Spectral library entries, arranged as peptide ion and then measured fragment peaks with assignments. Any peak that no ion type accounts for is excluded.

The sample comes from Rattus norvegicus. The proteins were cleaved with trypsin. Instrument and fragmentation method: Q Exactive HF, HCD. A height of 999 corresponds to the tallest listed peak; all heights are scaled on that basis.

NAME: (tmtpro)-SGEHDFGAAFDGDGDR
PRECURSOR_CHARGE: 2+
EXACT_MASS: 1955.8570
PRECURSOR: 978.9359
347.17 (I=999) y3
519.22 (I=907) y5
175.12 (I=702) y1
1127.47 (I=258) y11
830.40 (I=218) b5
578.31 (I=168) b3
158.09 (I=125) y1-NH3
392.25 (I=117) b1
550.32 (I=105) a3
330.14 (I=91) y3-NH3
305.21 (I=81) tag ion
715.37 (I=77) b4
253.09 (I=62) internal HD
364.25 (I=60) a1
449.27 (I=54) b2
634.24 (I=53) y6
1034.48 (I=51) b7
687.37 (I=50) a4
273.12 (I=49) y2-NH3
852.35 (I=49) y8
553.26 (I=44) b8 2+
502.19 (I=40) y5-NH3
1105.52 (I=39) b8
1242.50 (I=39) y12
1379.56 (I=38) y13
781.31 (I=36) y7
462.20 (I=34) y4
923.38 (I=34) y9
END
Confidence in the match: near certain

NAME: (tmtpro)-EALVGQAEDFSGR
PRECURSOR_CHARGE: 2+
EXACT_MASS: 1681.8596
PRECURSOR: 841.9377
466.24 (I=999) y4
305.21 (I=992) tag ion
175.12 (I=639) y1
618.38 (I=423) b3
434.26 (I=407) b1
505.29 (I=346) b2
581.27 (I=259) y5
120.08 (I=226) imm. F
158.09 (I=215) y1-NH3
406.26 (I=155) a1
END
Confidence in the match: near certain

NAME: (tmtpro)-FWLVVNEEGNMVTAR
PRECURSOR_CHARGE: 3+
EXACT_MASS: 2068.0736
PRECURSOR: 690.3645
751.45 (I=999) b3
175.12 (I=974) y1
638.36 (I=850) b2
452.28 (I=669) b1
120.08 (I=565) imm. F
305.21 (I=424) tag ion
850.51 (I=337) b4
748.37 (I=337) y7
610.37 (I=254) a2
158.09 (I=227) y1-NH3
877.42 (I=204) y8
159.09 (I=203) imm. W
1120.51 (I=170) y10
347.20 (I=163) y3
END
Confidence in the match: near certain

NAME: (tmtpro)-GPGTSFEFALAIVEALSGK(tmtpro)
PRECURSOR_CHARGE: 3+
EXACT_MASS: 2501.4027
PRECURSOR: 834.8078
120.08 (I=999) imm. F
451.32 (I=688) y1
508.34 (I=572) y2
980.50 (I=396) b7
595.37 (I=344) y3
305.21 (I=256) tag ion
704.39 (I=208) b5
1198.60 (I=176) b9
277.12 (I=175) internal FE
686.38 (I=148) b5-H2O
617.36 (I=135) b4
708.46 (I=129) y4
362.24 (I=126) b1
851.46 (I=119) b6
229.12 (I=101) internal VE
213.16 (I=86) internal IV
779.49 (I=80) y5
END
Confidence in the match: near certain

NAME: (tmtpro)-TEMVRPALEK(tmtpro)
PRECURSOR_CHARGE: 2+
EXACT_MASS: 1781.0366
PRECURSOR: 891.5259
451.32 (I=999) y1
305.21 (I=823) tag ion
535.30 (I=489) b2
666.34 (I=488) b3
406.26 (I=431) b1
861.53 (I=366) y5
904.48 (I=310) b5-NH3
922.52 (I=243) b5 M+1
921.51 (I=225) b5
765.41 (I=223) b4
580.36 (I=214) y2
END
Confidence in the match: near certain